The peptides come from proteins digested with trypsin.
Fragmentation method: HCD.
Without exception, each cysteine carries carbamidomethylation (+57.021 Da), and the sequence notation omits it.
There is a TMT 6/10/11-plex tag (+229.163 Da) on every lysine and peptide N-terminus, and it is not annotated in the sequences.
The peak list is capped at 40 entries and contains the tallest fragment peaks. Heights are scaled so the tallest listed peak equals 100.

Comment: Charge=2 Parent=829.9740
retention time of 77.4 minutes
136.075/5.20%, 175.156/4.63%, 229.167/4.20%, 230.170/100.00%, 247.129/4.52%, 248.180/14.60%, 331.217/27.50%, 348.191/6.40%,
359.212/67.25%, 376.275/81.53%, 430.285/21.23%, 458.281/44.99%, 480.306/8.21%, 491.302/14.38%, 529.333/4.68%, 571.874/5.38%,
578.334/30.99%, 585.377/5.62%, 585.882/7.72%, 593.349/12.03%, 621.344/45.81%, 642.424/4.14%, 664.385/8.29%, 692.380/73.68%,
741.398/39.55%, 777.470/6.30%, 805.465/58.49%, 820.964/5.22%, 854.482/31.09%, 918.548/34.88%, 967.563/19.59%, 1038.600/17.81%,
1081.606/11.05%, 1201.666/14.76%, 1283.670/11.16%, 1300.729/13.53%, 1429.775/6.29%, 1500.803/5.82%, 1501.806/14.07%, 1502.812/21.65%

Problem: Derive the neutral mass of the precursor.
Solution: 1657.933 Da, calculated as (m/z − 1.00728) × 2.

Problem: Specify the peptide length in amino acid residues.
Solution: 10 residues in total.

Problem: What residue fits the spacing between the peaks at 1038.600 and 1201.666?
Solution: That is a gap of 163.066, so it matches tyrosine (Y) (residue mass 163.063).

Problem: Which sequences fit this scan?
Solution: EVYALLYSDK
Estimated probability: 0.99

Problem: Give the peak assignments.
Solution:
m/z 376.275: y1
m/z 491.302: y2
m/z 578.334: y3
m/z 741.398: y4
m/z 854.482: y5
m/z 967.563: y6
m/z 1038.600: y7
m/z 1201.666: y8
m/z 1300.729: y9
m/z 359.212: b1
m/z 458.281: b2
m/z 621.344: b3
m/z 692.380: b4
m/z 805.465: b5
m/z 918.548: b6
m/z 1081.606: b7
m/z 1283.670: b9
m/z 331.217: a1
m/z 430.285: a2
m/z 593.349: a3
m/z 664.385: a4
m/z 777.470: a5
m/z 820.964: precursor-H2O 2+
m/z 348.191: internal YAL
m/z 136.075: imm(Y)
m/z 230.170: tag ion

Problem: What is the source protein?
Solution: DNA methyltransferase 1-associated protein 1 (DMAP1, Q9NPF5, Homo sapiens), residues 56 to 65; it is shared, with other genes numbering 1.

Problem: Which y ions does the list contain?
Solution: y1, y2, y3, y4, y5, y6, y7, y8 and y9.

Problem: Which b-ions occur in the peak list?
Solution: b1, b2, b3, b4, b5, b6, b7 and b9.

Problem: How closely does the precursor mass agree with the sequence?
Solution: Against the calculated m/z of 829.9739, the error is +0.1 ppm.